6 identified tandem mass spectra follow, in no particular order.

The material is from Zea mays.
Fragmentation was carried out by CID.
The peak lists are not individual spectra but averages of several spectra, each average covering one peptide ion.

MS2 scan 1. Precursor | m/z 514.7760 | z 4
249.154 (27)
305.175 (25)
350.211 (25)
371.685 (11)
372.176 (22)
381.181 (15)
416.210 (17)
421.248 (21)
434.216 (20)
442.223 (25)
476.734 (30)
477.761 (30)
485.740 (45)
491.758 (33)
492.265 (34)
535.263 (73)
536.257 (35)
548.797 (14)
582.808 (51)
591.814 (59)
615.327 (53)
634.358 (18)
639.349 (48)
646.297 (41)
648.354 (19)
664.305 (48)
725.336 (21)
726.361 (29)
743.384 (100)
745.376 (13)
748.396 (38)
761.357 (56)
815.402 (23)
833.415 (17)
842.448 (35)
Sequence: IVHAAQQPHLSIPETETGK
Confidence in the match: confident
Next best: none close
Chemical formula: C90H146N26O29 | Calculated monoisotopic mass: 2055.0749 Da
Matched peaks: 305.175 y3 | 350.211 b3 | 372.176 y7-H2O²⁺ | 381.181 y7²⁺ | 416.210 y4-H2O | 421.248 b4 | 434.216 y4 | 491.758 b9²⁺ | 492.265 b9²⁺+i | 535.263 y5 | 536.257 y5+i | 582.808 b11-H2O²⁺ | 591.814 b11²⁺ | 639.349 b12-H2O²⁺ | 646.297 y6-H2O | 648.354 b12²⁺ | 664.305 y6 | 748.396 b7 | 761.357 y7

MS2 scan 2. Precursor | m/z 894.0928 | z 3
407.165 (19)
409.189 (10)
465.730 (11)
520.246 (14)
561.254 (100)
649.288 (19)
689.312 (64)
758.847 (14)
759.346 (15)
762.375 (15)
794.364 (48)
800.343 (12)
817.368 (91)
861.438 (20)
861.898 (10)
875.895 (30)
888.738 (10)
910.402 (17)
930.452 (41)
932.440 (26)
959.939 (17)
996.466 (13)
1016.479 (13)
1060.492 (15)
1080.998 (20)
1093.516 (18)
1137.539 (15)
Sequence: GYWIELVSTHDTNAYIQQPDSSR
Confidence in the match: confident
Next best: none close
Chemical formula: C118H174N32O40 | Calculated monoisotopic mass: 2679.2565 Da
Matched peaks: 407.165 b3 | 409.189 y7²⁺ | 465.730 y8²⁺ | 520.246 b4 | 561.254 y5 | 649.288 b5 | 689.312 y6 | 758.847 b13²⁺ | 759.346 b13²⁺+i | 762.375 b6 | 794.364 b14²⁺ | 800.343 y7-NH3 | 817.368 y7 | 861.438 b7 | 875.895 b15²⁺ | 910.402 y16²⁺ | 930.452 y8 | 932.440 b16²⁺ | 959.939 y17²⁺ | 996.466 b17²⁺ | 1016.479 y18²⁺ | 1060.492 b18²⁺ | 1080.998 y19²⁺ | 1093.516 y9 | 1137.539 y20²⁺

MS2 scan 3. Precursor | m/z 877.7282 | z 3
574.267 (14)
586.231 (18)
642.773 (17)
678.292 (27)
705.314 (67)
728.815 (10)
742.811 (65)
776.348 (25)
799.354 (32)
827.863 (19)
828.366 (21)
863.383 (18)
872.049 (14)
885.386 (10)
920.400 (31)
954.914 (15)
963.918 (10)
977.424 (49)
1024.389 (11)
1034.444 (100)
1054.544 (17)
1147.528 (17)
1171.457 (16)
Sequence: KMDDEYQNFLAELGGGSAPESMNK
Confidence in the match: fairly confident
Next best: none close
Chemical formula: C111H171N29O41S2 | Calculated monoisotopic mass: 2630.1629 Da
Matched peaks: 574.267 y12²⁺ | 586.231 b9²⁺ | 642.773 b10²⁺ | 678.292 b11²⁺ | 705.314 y6 | 742.811 b12²⁺ | 776.348 y7 | 799.354 b13²⁺ | 827.863 b14²⁺ | 828.366 b14²⁺+i | 863.383 y8 | 872.049 prec-NH3³⁺ | 920.400 y9 | 954.914 b18-H2O²⁺ | 963.918 b18²⁺ | 977.424 y10 | 1024.389 b8 | 1034.444 y11 | 1147.528 y12 | 1171.457 b9

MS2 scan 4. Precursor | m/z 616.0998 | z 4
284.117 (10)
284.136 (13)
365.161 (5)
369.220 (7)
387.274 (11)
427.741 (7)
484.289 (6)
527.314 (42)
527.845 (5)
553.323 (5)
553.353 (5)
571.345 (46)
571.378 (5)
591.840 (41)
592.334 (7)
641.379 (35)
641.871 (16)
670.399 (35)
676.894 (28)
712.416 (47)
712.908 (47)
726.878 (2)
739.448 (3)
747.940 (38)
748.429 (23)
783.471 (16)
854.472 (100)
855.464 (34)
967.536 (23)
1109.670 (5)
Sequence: KLESLPADLAAAVEGGRIPGEIVR
Confidence in the match: confident
Next best: none close
Chemical formula: C108H185N31O34 | Calculated monoisotopic mass: 2460.3700 Da
Matched peaks: 369.220 SLPA internal | 387.274 y3 | 427.741 b8²⁺ | 484.289 b9²⁺ | 527.314 y10²⁺ | 553.323 b5-H2O | 571.345 b5 | 591.840 y11²⁺ | 592.334 y11²⁺+i | 641.379 y12²⁺ | 641.871 y12²⁺+i | 670.399 y6 | 676.894 y13²⁺ | 712.416 y14²⁺ | 712.908 y14²⁺+i | 739.448 b7 | 747.940 y15²⁺ | 748.429 y15²⁺+i | 783.471 y7 | 854.472 b8 | 855.464 b8+i | 967.536 b9 | 1109.670 b11

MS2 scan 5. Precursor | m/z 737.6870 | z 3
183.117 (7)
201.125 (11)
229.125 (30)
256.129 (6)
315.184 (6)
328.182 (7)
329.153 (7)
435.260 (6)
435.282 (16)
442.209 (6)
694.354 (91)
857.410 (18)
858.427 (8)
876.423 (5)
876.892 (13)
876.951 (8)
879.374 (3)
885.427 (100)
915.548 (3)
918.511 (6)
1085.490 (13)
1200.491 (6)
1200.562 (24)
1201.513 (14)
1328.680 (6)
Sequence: LDVNPGTWKDNNYGSDFIR
Confidence in the match: fairly confident
Next best: none close
Chemical formula: C98H143N27O32 | Calculated monoisotopic mass: 2210.0392 Da
Matched peaks: 201.125 a2 | 229.125 b2 | 256.129 PGT internal | 315.184 WK internal | 328.182 b3 | 329.153 DVN internal | 435.282 y3 | 442.209 PGTW internal | 694.354 y6 | 857.410 y7 | 858.427 y7+i | 876.423 y15-H2O²⁺ | 876.892 y15-NH3²⁺ | 885.427 y15²⁺ | 1085.490 y9 | 1200.562 y10 | 1328.680 y11

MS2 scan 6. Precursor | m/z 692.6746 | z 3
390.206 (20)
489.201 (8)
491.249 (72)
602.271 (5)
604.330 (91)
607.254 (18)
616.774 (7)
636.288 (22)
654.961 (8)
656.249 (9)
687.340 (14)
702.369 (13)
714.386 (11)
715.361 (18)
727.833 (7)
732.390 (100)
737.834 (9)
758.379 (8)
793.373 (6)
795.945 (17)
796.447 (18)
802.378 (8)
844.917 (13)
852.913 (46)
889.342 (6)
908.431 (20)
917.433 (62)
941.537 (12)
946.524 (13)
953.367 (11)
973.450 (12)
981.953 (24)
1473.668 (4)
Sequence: LEEGDEDKVDTIQLTTNR
Confidence in the match: confident
Next best: none close
Chemical formula: C85H142N24O36 | Calculated monoisotopic mass: 2075.0019 Da
Matched peaks: 390.206 y3 | 491.249 y4 | 604.330 y5 | 607.254 b11-H2O²⁺ | 702.369 y12²⁺ | 714.386 y6-H2O | 715.361 y6-NH3 | 727.833 b13-H2O²⁺ | 732.390 y6 | 758.379 y13-NH3²⁺ | 793.373 b14²⁺ | 852.913 y15²⁺ | 908.431 y16-H2O²⁺ | 917.433 y16²⁺ | 946.524 y8 | 981.953 y17²⁺